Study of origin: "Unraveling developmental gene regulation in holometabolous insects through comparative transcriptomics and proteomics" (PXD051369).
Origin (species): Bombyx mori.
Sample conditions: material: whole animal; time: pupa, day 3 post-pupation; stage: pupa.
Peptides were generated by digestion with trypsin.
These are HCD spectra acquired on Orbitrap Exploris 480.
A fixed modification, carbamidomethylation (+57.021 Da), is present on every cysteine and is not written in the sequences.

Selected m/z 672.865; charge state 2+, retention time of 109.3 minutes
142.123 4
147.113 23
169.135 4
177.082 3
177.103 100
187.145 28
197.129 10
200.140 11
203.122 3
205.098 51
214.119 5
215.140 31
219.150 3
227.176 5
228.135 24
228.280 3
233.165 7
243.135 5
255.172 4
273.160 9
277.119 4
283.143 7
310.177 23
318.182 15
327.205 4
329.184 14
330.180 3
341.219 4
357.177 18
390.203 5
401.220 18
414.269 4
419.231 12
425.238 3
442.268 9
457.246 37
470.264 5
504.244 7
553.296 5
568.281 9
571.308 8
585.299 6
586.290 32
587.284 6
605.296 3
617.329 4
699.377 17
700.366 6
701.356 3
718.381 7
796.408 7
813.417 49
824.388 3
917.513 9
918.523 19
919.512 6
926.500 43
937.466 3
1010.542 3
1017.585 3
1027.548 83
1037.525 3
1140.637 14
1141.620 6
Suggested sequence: GFITLNIEFYK
Reliability: very high
Competing matches: none found
Modifications: none | Molecular formula: C66H97N13O17 | Share of listed intensity explained: 80% | Backbone bonds with an ion: 9 of 10 | Precursor neutral mass: 1343.715 Da | Order taken from the database: G1-F2
Fragment matches: a2 177.103 | y8 1027.548 | b2 205.098 | y6 813.417 | y7 926.500 | y3 457.246 | y4 586.290 | internal IT 215.140 | internal IT-28 187.145 | internal LN 228.135 | y2 310.177 | y1 147.113 | internal NIE 357.177 | b4-18 401.220 | y5 699.377 | b3 318.182 | internal TLN 329.184 | y9 1140.637 | b4 419.231 | internal LN-28 200.140 | internal IT-18 197.129 | internal ITLN 442.268 | y4-18 568.281 | internal NIEF 504.244 | internal LNIE 470.264 | internal IE 243.135 | internal IEF 390.203 | internal LNI 341.219 | internal EF 277.119